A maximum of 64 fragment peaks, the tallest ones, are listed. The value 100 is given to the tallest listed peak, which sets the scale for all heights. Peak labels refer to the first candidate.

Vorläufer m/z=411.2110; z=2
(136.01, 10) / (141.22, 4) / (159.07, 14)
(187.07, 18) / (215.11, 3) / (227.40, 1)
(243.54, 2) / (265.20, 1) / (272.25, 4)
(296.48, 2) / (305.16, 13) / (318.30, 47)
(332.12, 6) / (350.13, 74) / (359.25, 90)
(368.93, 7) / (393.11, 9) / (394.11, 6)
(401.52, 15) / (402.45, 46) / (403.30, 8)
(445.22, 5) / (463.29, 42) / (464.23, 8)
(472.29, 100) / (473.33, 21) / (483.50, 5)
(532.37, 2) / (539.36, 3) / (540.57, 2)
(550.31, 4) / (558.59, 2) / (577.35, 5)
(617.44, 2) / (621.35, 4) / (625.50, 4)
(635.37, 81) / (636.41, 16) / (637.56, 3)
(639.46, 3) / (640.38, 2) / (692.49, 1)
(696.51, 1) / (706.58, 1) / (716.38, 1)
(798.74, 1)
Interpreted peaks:
m/z 272.25: y2 +PR
m/z 359.25: y3 +S
m/z 472.29: y4 +L
m/z 635.37: y5 +Y
m/z 318.30: y5++
m/z 187.07: b2 +DA
m/z 350.13: b3 +Y
m/z 463.29: b4 +L
m/z 550.31: b5 +S
m/z 332.12: b3-H2O
m/z 445.22: b4-H2O
m/z 532.37: b5-H2O
m/z 159.07: a2
m/z 402.45: precursor-H2O++
m/z 136.01: imm. Y
m/z 464.23: b4 isotope
m/z 473.33: y4 isotope
m/z 636.41: y5 isotope
Candidate: DAYLSPR (confidence 0.99)
Modifications: none
Chemical formula: C36H56N10O12
Monoisotopic mass: 820.4079 Da
Precursor mass error: -0.6 ppm
Matched intensity: 84%
Backbone bonds with an ion: 4 of 6
Neutral mass: 820.407 Da
Order not fixed by the main ion series: D1-A2, P6-R7

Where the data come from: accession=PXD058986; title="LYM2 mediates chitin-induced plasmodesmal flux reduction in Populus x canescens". Species: Populus tremula x Populus alba. The sample: strain: INRA 717-1B4; material: leaf; extract: chitin bead affinity pull-down, SDS-PAGE gel slice in-gel tryptic digest. Cleaved with trypsin. Instrument: LTQ Orbitrap Velos. The fragment scans are low resolution (about ±0.5 m/z).